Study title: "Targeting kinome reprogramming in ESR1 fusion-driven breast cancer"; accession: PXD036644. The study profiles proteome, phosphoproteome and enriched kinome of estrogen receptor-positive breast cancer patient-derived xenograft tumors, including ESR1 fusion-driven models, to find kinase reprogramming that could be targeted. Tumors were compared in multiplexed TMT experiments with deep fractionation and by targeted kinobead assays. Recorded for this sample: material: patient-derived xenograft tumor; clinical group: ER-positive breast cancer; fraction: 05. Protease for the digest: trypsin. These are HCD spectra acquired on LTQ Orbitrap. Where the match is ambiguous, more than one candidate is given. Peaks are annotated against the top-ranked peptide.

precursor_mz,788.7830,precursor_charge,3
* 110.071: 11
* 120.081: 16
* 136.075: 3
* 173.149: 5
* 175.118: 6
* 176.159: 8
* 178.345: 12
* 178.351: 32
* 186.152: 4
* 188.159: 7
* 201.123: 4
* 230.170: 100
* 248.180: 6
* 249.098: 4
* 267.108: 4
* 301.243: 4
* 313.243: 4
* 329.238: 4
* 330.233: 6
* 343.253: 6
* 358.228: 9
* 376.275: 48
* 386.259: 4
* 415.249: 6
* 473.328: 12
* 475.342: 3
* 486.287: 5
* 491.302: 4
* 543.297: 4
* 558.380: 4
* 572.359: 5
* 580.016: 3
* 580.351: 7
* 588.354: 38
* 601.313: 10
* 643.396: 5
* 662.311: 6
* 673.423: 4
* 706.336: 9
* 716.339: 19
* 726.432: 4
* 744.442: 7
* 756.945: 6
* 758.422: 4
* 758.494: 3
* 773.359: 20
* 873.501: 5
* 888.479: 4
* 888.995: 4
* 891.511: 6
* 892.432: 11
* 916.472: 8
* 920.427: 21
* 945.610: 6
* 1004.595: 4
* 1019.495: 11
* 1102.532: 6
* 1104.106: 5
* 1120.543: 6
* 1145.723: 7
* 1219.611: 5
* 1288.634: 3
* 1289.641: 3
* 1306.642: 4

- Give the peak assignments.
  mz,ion
120.081,immonium F
201.123,internal-VT
230.170,cleaved tag
330.233,a1
358.228,b1
376.275,y1
415.249,b2
486.287,b3
491.302,y2
558.380,internal-SLK[TMT6plex]
588.354,y3
601.313,b4
673.423,y8^2
716.339,b5
773.359,b6
888.995,b13^2
892.432,a7
920.427,b7
945.610,y4
1019.495,b8
1102.532,b9-H2O
1120.543,b9
1145.723,y6
1219.611,b10
1288.634,b11-H2O
1289.641,b11-H2O M+1
1306.642,b11

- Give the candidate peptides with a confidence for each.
  1) [TMT6plex]-QGADDGFVTVSLK[TMT6plex]PDK[TMT6plex]: 0.99

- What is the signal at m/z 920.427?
  The annotation at m/z 920.427 is b7, which stands for the first 7 residues (QGADDGF), charge 1+.

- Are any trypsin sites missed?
  Count: 0.